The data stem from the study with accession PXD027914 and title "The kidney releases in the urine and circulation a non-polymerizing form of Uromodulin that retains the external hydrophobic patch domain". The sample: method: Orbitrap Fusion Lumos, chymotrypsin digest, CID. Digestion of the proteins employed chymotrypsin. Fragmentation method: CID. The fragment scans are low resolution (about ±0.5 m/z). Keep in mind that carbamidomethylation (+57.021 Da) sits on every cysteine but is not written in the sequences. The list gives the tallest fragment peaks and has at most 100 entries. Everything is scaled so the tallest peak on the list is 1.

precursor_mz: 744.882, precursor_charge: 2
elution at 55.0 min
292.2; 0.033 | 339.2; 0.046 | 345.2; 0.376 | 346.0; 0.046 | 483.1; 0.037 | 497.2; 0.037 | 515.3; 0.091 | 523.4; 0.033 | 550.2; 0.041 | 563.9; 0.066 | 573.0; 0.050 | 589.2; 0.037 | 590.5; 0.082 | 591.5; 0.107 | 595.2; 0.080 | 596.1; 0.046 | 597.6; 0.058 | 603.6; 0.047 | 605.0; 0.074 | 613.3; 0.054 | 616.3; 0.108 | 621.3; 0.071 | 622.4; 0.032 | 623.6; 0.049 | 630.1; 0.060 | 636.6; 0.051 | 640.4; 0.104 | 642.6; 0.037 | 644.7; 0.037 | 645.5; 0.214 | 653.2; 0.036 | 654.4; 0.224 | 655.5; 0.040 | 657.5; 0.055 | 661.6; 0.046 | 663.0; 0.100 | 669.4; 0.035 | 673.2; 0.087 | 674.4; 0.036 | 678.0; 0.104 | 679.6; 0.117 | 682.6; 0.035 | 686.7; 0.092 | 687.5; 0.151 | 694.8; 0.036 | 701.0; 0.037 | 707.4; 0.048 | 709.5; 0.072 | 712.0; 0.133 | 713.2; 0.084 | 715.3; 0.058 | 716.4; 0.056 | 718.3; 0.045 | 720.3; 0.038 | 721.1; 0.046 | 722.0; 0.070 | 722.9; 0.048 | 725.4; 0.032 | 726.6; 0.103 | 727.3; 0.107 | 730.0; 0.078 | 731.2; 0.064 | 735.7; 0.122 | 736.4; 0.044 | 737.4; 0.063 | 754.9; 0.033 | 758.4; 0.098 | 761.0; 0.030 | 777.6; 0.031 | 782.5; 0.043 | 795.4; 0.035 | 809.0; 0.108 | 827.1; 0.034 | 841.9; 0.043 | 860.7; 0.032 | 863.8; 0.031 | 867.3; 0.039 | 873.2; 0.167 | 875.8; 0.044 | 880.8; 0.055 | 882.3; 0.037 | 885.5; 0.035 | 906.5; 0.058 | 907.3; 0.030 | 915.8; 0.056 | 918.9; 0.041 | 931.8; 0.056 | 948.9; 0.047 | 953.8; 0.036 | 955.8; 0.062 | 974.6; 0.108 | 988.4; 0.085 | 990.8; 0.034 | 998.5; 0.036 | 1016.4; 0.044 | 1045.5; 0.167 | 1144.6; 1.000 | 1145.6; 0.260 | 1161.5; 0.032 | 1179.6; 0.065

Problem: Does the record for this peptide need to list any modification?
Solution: No modification to report.

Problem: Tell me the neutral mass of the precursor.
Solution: The m/z less the proton mass (1.00728), all multiplied by 2, is 1487.749 Da.

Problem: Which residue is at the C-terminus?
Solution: Tyrosine, Y.

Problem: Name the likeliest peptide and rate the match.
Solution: {"KLSSVTAADTAVYY": "99%"}

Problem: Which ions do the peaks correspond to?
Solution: {"1144.6": "b12+", "345.2": "y2+", "1145.6": "b12+ M+1", "654.4": "b13++", "1045.5": "b11+", "687.5": "b7+", "735.7": "p-H2O++", "616.3": "y5+ or b6+", "974.6": "b10+", "758.4": "b8+", "515.3": "y4+ or b5+", "669.4": "b7-H2O+"}

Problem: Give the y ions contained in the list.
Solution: y2.